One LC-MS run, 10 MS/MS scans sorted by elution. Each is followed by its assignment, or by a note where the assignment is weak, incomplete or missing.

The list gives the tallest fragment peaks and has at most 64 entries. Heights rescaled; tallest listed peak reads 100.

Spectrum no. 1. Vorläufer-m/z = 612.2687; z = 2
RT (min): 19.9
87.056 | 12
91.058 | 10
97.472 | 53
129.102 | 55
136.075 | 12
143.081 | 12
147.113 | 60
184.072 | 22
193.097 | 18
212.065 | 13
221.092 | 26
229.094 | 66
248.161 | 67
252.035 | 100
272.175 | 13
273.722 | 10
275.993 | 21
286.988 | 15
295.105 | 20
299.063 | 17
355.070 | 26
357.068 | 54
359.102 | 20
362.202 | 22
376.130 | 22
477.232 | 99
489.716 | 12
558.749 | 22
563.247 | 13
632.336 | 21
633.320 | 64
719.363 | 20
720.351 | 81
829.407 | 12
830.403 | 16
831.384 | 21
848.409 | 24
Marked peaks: {"87.056": "a1", "129.102": "y1-H2O", "147.113": "y1", "212.065": "b2-NH3", "229.094": "b2", "248.161": "y2", "359.102": "b3-NH3", "362.202": "y3", "376.130": "b3", "477.232": "y4", "489.716": "y9-NH3++", "633.320": "y6", "720.351": "y7", "830.403": "y8-H2O", "831.384": "y8-NH3", "848.409": "y8"}
Proposed sequence: NNM[Oxidation]QSGVN[Deamidated]NTK (0.65); or NNM[Oxidation]QSGVNN[Deamidated]TK (0.30)
The site of the modification is ambiguous.
Precursor neutral mass: 1222.523 Da

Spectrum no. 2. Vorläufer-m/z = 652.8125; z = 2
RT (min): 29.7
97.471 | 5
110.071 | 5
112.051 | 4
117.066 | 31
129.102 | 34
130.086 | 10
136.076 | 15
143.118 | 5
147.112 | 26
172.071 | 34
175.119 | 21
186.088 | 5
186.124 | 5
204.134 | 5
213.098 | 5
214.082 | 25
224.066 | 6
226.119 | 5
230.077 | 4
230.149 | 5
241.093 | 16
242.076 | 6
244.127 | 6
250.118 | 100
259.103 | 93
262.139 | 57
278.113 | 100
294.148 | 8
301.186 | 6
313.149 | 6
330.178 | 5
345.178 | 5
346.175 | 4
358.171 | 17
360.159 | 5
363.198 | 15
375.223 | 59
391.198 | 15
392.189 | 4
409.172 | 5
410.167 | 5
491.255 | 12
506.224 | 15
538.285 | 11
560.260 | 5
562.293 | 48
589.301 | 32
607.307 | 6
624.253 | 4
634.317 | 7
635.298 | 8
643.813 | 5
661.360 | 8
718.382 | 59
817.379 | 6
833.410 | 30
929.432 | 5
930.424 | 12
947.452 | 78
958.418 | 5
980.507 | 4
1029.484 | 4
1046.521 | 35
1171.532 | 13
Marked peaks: {"117.066": "a1", "175.119": "y1", "230.077": "int. ND", "241.093": "b2-H2O", "242.076": "b2-NH3", "259.103": "b2", "330.178": "a3", "346.175": "y3-NH3", "358.171": "b3", "363.198": "y3", "491.255": "y4", "562.293": "y5", "643.813": "parent-H2O++", "661.360": "y6", "718.382": "y7", "833.410": "y8", "930.424": "y9-NH3", "947.452": "y9", "1046.521": "y10"}
Proposed sequence: [Carbamidomethyl]-SNVNDGVAQSTR (0.70)
Precursor neutral mass: 1303.610 Da

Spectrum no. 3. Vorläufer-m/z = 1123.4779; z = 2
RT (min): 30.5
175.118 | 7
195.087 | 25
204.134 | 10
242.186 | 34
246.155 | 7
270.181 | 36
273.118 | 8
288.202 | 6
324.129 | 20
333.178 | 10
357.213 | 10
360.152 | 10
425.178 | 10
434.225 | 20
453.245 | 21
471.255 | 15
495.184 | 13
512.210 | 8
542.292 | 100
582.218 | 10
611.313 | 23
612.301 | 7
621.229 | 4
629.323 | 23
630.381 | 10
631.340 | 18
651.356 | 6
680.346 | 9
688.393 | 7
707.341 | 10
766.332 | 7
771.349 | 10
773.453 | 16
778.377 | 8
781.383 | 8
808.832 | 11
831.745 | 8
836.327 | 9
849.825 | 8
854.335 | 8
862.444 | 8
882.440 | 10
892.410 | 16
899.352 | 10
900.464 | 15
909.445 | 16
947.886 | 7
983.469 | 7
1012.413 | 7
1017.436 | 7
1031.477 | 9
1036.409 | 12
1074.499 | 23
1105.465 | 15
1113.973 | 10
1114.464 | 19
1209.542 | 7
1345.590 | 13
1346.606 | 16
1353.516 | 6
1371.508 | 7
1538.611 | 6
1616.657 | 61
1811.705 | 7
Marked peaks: {"195.087": "b2", "204.134": "y2", "273.118": "int. GNT", "324.129": "b3", "333.178": "y3", "360.152": "int. TSGN", "425.178": "b4", "434.225": "y4", "512.210": "b5", "707.341": "y6", "778.377": "y7", "849.825": "b16++", "899.352": "b9", "947.886": "b18-H2O++", "1012.413": "b19-H2O++", "1036.409": "b10", "1113.973": "parent-H2O++", "1114.464": "parent-NH3++", "1209.542": "y11", "1346.606": "y12", "1538.611": "b15"}
Proposed sequence: GHETSGNTDHSTENAC[Carbamidomethyl]LTEGK at M+1 (0.99)
Cleavages seen: 12 of 20 | Precursor neutral mass: 2244.941 Da (M+1 peak)

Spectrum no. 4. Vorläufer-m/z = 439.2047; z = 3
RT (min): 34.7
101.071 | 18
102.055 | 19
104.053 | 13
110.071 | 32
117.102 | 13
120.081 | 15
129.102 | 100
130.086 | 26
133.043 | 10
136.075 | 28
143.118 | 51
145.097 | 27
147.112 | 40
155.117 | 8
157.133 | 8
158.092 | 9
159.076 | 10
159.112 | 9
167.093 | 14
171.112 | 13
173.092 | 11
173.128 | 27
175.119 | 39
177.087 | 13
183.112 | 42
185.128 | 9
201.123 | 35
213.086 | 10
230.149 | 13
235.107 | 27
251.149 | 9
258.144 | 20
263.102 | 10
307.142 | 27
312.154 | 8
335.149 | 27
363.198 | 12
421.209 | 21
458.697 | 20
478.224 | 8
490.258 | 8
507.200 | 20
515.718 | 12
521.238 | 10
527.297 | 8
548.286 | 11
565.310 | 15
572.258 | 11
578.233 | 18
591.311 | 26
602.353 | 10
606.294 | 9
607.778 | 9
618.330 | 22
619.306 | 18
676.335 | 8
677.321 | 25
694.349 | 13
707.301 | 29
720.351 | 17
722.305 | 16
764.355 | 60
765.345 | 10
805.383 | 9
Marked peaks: {"110.071": "imm H", "133.043": "imm C(cam)", "145.097": "a2", "158.092": "y1-NH3", "173.092": "b2", "175.119": "y1", "335.149": "y2", "458.697": "y6++", "507.200": "y7-NH3++", "515.718": "y7++", "572.258": "y8++", "607.778": "y9++", "722.305": "y5"}
Proposed sequence: TALNH[Carbamidomethyl]C[Carbamidomethyl]NLC[Carbamidomethyl]R (0.75)
Precursor neutral mass: 1314.592 Da

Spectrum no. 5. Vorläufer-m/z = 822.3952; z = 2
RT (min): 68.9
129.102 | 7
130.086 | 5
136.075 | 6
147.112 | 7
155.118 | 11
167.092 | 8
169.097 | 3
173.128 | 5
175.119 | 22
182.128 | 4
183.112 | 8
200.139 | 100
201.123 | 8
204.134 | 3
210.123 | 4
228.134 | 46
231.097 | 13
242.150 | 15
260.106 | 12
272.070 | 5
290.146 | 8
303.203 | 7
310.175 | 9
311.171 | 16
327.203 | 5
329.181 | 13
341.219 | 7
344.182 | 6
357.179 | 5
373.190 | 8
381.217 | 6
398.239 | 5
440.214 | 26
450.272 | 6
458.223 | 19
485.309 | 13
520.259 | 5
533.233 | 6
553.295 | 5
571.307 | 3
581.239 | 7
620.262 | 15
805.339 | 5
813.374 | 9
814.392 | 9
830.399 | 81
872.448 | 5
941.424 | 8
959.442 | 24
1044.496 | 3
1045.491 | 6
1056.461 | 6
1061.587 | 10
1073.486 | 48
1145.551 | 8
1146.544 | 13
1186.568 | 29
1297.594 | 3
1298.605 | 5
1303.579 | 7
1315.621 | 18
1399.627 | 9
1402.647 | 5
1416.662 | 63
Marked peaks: {"173.128": "int. VT-CO", "175.119": "y1", "183.112": "int. VT-H2O", "200.139": "a2", "201.123": "int. VT", "210.123": "b2-H2O", "228.134": "b2", "231.097": "int. TE", "290.146": "y2", "311.171": "b3-H2O", "329.181": "b3", "344.182": "int. TEL", "357.179": "int. ELN", "440.214": "b4-H2O", "458.223": "b4", "533.233": "y4", "553.295": "b5-H2O", "571.307": "b5", "620.262": "y5", "813.374": "y7-NH3", "814.392": "b7", "830.399": "y7", "941.424": "y8-H2O", "959.442": "y8", "1056.461": "y9-NH3", "1073.486": "y9", "1186.568": "y10", "1297.594": "y11-H2O", "1315.621": "y11", "1399.627": "y12-NH3", "1416.662": "y12"}
Proposed sequence: [Carbamidomethyl]-AVTELNEPLSNEDR (0.60)
Precursor neutral mass: 1642.776 Da

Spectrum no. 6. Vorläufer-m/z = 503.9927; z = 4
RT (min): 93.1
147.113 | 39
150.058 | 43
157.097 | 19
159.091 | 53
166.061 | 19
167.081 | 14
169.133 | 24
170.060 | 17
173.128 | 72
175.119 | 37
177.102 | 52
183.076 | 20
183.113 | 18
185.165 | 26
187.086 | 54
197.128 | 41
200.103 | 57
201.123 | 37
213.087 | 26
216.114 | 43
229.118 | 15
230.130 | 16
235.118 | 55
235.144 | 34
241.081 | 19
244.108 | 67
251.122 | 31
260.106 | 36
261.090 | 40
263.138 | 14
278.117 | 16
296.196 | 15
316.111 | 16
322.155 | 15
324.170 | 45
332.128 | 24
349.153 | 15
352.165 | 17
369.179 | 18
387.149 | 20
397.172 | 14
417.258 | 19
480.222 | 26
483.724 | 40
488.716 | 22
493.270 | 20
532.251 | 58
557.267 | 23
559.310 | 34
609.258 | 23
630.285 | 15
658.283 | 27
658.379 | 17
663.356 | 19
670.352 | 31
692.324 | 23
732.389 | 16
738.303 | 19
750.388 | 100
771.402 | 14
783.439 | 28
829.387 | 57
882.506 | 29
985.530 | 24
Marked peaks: {"147.113": "y1", "159.091": "imm W", "177.102": "a1", "324.170": "a2", "352.165": "b2", "387.149": "int. QEE", "480.222": "b3", "483.724": "y7++", "532.251": "y8++", "609.258": "b4", "692.324": "y5", "738.303": "b5", "829.387": "y6"}
Proposed sequence: [Carbamidomethyl]-FFQEEVIPHHTEWEK (0.70)
Precursor neutral mass: 2011.942 Da

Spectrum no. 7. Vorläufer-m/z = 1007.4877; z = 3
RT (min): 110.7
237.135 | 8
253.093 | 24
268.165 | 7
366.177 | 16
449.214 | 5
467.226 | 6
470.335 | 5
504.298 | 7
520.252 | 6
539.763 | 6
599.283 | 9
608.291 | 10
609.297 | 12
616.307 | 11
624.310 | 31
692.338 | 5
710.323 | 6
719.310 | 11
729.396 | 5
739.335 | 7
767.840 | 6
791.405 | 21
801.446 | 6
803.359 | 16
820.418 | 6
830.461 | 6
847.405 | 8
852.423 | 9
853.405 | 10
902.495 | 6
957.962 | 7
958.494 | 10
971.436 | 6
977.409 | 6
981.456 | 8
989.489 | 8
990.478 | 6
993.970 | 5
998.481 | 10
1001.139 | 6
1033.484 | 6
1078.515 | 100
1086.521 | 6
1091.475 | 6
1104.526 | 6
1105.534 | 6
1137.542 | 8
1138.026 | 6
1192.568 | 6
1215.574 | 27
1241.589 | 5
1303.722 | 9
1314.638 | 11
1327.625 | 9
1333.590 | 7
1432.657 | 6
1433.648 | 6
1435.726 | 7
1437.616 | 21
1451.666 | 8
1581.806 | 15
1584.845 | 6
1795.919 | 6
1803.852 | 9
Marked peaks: {"237.135": "int. VH", "253.093": "b2", "268.165": "int. PAV", "366.177": "b3", "449.214": "b4-H2O", "467.226": "b4", "520.252": "b5-H2O", "539.763": "y10++", "599.283": "y11-H2O++", "608.291": "y11++", "609.297": "b6", "624.310": "y6", "692.338": "b7-H2O", "719.310": "b13++", "739.335": "y7", "767.840": "b14++", "791.405": "y15++", "803.359": "b15++", "847.405": "b8", "852.423": "y8", "957.962": "y18++", "981.456": "y9", "1001.139": "parent-NH3+++", "1033.484": "b9", "1078.515": "y10", "1086.521": "y20++", "1104.526": "b10", "1105.534": "b10 M+1", "1215.574": "y11", "1314.638": "y12", "1437.616": "b13", "1581.806": "y15", "1803.852": "b17"}
Proposed sequence: DHLTAATHWASMDPAVVHPELN[Deamidated]GAAYSR at M+2 (0.90)
Cleavages seen: 17 of 27 | Precursor neutral mass: 3019.441 Da (M+2 peak)

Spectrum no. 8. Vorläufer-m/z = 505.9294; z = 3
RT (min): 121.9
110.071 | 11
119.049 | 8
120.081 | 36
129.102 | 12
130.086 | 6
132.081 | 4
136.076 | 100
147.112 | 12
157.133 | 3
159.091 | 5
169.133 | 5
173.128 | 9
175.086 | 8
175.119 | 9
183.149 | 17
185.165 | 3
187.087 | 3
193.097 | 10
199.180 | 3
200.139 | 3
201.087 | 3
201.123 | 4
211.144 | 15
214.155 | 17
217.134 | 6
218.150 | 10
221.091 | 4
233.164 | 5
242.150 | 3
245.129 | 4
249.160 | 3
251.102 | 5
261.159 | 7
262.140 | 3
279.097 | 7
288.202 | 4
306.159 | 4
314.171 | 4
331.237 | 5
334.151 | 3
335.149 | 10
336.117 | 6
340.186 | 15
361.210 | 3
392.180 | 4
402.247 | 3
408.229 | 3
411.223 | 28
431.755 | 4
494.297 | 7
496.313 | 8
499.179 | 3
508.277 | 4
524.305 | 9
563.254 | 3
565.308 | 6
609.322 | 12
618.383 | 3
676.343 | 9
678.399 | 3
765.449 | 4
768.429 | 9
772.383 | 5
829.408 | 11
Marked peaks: {"129.102": "y1-H2O", "130.086": "y1-NH3", "136.076": "imm Y", "147.112": "y1", "183.149": "a2", "193.097": "int. YG-CO", "200.139": "y2-H2O", "201.087": "int. EA", "201.123": "y2-NH3", "211.144": "b2", "218.150": "y2", "221.091": "int. YG", "251.102": "int. YD-CO", "279.097": "int. YD", "314.171": "int. LEA", "331.237": "y3", "336.117": "int. GYD", "340.186": "b3", "392.180": "int. DYL", "411.223": "b4", "494.297": "y4", "496.313": "a5", "499.179": "int. YGYD", "524.305": "b5", "609.322": "y5", "772.383": "y6", "829.408": "y7"}
Proposed sequence: PLEALYGYDYLAK (0.99)
Cleavages seen: 11 of 12 | Precursor neutral mass: 1514.766 Da

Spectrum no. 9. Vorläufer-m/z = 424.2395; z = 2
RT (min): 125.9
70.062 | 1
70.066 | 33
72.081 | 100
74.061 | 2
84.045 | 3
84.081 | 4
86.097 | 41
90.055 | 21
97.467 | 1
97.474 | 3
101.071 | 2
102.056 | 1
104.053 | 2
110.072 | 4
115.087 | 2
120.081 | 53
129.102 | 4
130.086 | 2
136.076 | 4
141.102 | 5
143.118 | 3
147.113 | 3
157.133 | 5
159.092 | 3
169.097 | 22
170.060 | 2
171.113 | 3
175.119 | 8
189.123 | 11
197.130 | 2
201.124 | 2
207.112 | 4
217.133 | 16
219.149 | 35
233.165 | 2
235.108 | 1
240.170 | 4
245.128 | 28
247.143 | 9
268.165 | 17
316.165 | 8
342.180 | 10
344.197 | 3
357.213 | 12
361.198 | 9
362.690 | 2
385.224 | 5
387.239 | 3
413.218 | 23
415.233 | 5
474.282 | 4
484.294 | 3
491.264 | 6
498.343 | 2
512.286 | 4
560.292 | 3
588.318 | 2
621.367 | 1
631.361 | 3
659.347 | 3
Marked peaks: {"70.066": "imm P", "72.081": "imm V", "90.055": "y1", "120.081": "imm F", "141.102": "int. PA-CO", "169.097": "int. PA", "171.113": "y2-H2O", "189.123": "y2", "197.130": "int. VP", "217.133": "int. PF-CO", "219.149": "a2", "245.128": "int. PF", "247.143": "b2", "268.165": "int. PAV", "316.165": "int. FPA", "342.180": "int. PFP", "344.197": "b3", "357.213": "y4", "413.218": "int. PFPA", "415.233": "parent-H2O++", "491.264": "b4", "512.286": "int. PFPAV", "588.318": "b5"}
Proposed sequence: FVPFPAVA (0.75)
Precursor neutral mass: 846.464 Da

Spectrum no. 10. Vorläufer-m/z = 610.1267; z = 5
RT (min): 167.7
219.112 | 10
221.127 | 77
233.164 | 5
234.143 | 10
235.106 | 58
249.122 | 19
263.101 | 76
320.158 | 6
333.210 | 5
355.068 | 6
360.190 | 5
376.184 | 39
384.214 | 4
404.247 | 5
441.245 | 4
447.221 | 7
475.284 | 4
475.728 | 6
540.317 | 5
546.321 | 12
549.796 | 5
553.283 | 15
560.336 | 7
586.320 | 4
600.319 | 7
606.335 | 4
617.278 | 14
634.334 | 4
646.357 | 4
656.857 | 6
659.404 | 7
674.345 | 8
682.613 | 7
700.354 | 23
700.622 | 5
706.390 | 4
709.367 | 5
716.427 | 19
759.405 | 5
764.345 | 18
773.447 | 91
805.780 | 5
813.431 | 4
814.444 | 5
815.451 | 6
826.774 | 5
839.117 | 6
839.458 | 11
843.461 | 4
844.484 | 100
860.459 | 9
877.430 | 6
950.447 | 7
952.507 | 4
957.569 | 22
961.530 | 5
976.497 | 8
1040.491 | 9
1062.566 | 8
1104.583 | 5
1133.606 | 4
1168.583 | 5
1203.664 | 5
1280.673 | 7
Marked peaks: {"221.127": "a2", "249.122": "b2", "320.158": "b3", "553.283": "y5-CH4SO", "617.278": "y5", "634.334": "y10++", "759.405": "y12++", "764.345": "y6", "813.431": "y7-CH4SO", "826.774": "y20+++", "860.459": "y21+++", "877.430": "y7", "976.497": "y8-CH4SO", "1040.491": "y8", "1104.583": "y9-CH4SO", "1168.583": "y9", "1203.664": "y10-CH4SO"}
Proposed sequence: TFAFTGPNRYLLFHLVKYIFGM[Oxidation]THR at M+1 (0.85)
Cleavages seen: 11 of 24 | Precursor neutral mass: 3045.597 Da (M+1 peak)

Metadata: Origin (species): Mus musculus. The sample: genotype: wild type. Proteins were proteolysed with trypsin. Spectra were recorded on Q Exactive Plus using HCD fragmentation.